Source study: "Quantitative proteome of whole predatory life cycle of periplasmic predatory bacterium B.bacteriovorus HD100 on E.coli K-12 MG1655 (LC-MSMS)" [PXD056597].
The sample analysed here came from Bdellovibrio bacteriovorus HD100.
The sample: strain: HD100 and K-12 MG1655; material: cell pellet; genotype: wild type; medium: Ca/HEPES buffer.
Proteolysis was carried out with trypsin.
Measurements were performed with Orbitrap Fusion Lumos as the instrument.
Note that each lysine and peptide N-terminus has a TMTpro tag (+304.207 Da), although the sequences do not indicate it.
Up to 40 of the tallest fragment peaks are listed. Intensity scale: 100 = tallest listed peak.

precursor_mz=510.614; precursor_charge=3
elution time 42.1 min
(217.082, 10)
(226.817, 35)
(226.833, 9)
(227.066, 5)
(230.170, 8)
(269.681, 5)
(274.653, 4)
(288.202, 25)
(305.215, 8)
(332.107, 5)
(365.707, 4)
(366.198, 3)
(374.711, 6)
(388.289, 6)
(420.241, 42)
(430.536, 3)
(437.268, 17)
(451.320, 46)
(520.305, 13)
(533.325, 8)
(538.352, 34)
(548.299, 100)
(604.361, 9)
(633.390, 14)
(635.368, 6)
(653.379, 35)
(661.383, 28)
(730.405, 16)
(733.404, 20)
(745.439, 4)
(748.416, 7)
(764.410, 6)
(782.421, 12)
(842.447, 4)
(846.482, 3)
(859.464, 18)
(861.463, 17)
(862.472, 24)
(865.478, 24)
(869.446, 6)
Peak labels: 217.082 -> internal SE | 269.681 -> y2++ | 305.215 -> tag ion | 332.107 -> internal SED | 420.241 -> b1 | 451.320 -> y1 | 520.305 -> a2 | 538.352 -> y2 | 548.299 -> b2 | 633.390 -> a3 | 635.368 -> y3-H2O | 653.379 -> y3 | 661.383 -> b3 | 730.405 -> b4-H2O | 748.416 -> b4 | 764.410 -> y4-H2O | 782.421 -> y4 | 869.446 -> y5
Match: DQLSEDSK
P(correct): 99%
Modifications: only the fixed ones
Molecular formula: C52[13C]14H110N12[15N]4O24
Backbone bonds with an ion: 7 of 7
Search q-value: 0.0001
From protein: Histidine--tRNA ligase (hisS, P60913)
Species: Bdellovibrio bacteriovorus